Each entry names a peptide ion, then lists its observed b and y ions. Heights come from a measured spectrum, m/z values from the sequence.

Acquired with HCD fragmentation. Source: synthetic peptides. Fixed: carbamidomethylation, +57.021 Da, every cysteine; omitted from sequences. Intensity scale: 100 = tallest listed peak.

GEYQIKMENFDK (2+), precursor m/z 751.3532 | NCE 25
147.113|28 (y1)
187.071|12 (b2)
262.140|24 (y2)
350.135|19 (b3)
409.208|11 (y3)
478.193|30 (b4)
512.760|1 (y8^2+)
523.251|19 (y4)
547.253|1 (b9^2+)
576.790|14 (y9^2+)
591.277|24 (b5)
652.294|16 (y5)
658.321|100 (y10^2+)
678.300|1 (b11^2+)
719.372|3 (b6)
722.842|5 (y11^2+)
783.334|45 (y6)
850.413|11 (b7)
911.429|71 (y7)
979.455|12 (b8)
1024.513|45 (y8)
1093.498|6 (b9)
1152.572|11 (y9)
1240.567|6 (b10)
1315.635|5 (y10)
1355.594|16 (b11)

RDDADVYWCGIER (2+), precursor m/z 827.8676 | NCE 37
175.119|95 (y1)
272.135|29 (b2)
304.162|7 (y2)
387.162|80 (b3)
417.246|3 (y3)
458.199|12 (b4)
474.267|13 (y4)
573.226|100 (b5)
634.298|16 (y5)
672.295|21 (b6)
820.377|34 (y6)
835.358|38 (b7)
983.440|25 (y7)
1021.437|13 (b8)
1082.509|73 (y8)
1181.468|8 (b9)
1197.536|15 (y9)
1238.490|20 (b10)
1268.573|39 (y10)
1351.574|4 (b11)
1383.600|14 (y11)
1480.616|7 (b12)
1498.627|17 (y12)

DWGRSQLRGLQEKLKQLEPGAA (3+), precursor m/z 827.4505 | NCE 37
161.092|9 (y2)
218.114|12 (y3)
302.114|4 (b2)
315.166|100 (y4)
500.260|3 (b8^2+)
515.236|5 (b4)
592.338|3 (y11^2+)
649.342|3 (b11^2+)
656.367|8 (y12^2+)
713.863|20 (b12^2+)
777.910|22 (b13^2+)
834.452|11 (b14^2+)
898.500|20 (b15^2+)
962.529|19 (b16^2+)
1019.071|9 (b17^2+)
1061.608|4 (y19^2+)
1083.593|40 (b18^2+)

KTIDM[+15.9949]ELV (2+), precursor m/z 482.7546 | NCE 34
118.086|54 (y1)
229.634|1 (b4^2+)
230.150|4 (b2)
231.170|16 (y2)
303.152|16 (b5^2+)
343.234|12 (b3)
360.213|1 (y3)
367.673|10 (b6^2+)
458.261|26 (b4)
507.248|1 (y4)
605.296|26 (b5)
734.339|100 (b6)
847.423|17 (b7)

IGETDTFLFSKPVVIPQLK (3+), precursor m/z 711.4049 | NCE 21
147.113|8 (y1)
171.113|26 (b2)
300.155|23 (b3)
401.203|9 (b4)
447.295|30 (y8^2+)
485.308|11 (y4)
628.392|19 (y11^2+)
684.934|12 (y12^2+)
718.377|8 (b13^2+)
758.469|9 (y13^2+)
808.992|23 (y14^2+)
866.506|24 (y15^2+)
893.582|30 (y8)
917.030|59 (y16^2+)
981.551|56 (y17^2+)
1010.062|100 (y18^2+)
1239.626|7 (b11)

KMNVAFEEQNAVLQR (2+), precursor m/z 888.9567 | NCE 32
175.119|48 (y1)
260.143|7 (b2)
303.178|13 (y2)
374.186|15 (b3)
416.262|23 (y3)
473.254|19 (b4)
515.330|12 (y4)
544.291|15 (b5)
586.367|7 (y5)
691.360|13 (b6)
700.410|13 (y6)
820.402|5 (b7)
828.469|30 (y7)
957.511|42 (y8)
1086.554|59 (y9)
1233.622|80 (y10)
1304.659|100 (y11)
1403.728|22 (y12)
1517.771|27 (y13)
1648.811|6 (y14)

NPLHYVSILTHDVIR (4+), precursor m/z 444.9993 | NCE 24
175.119|2 (y1)
212.103|1 (b2)
231.627|1 (b4^2+)
285.168|3 (y7^3+)
288.203|2 (y2)
313.158|2 (b5^2+)
320.182|16 (y5^2+)
322.863|3 (y8^3+)
325.187|1 (b3)
351.873|5 (y9^3+)
362.692|1 (b6^2+)
370.706|23 (y6^2+)
384.896|1 (y10^3+)
387.271|6 (y3)
427.248|84 (y7^2+)
439.250|1 (y11^3+)
462.246|4 (b4)
464.242|1 (b12^3+)
483.790|31 (y8^2+)
484.937|21 (y12^3+)
502.298|16 (y4)
519.293|2 (b9^2+)
522.631|17 (y13^3+)
527.306|100 (y9^2+)
554.982|40 (y14^3+)
576.840|11 (y10^2+)
625.309|4 (b5)
639.357|11 (y5)
658.372|13 (y11^2+)
724.378|1 (b6)
726.902|7 (y12^2+)
740.405|15 (y6)
853.489|8 (y7)
1053.605|2 (y9)

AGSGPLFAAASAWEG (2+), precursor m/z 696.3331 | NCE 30
129.066|15 (b2)
205.082|100 (y2)
391.161|98 (y3)
630.325|82 (b7)
701.362|77 (b8)
772.399|60 (b9)
843.436|80 (b10)
1001.505|78 (b12)
1187.584|37 (b13)

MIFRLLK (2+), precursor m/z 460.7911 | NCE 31
147.113|18 (y1)
245.132|12 (b2)
260.197|4 (y2)
274.654|3 (b4^2+)
331.196|2 (b5^2+)
338.729|3 (y5^2+)
373.281|2 (y3)
387.738|1 (b6^2+)
392.200|1 (b3)
395.271|11 (y6^2+)
529.382|6 (y4)
548.301|7 (b4)
661.385|16 (b5)
676.450|100 (y5)
774.469|20 (b6)
789.535|37 (y6)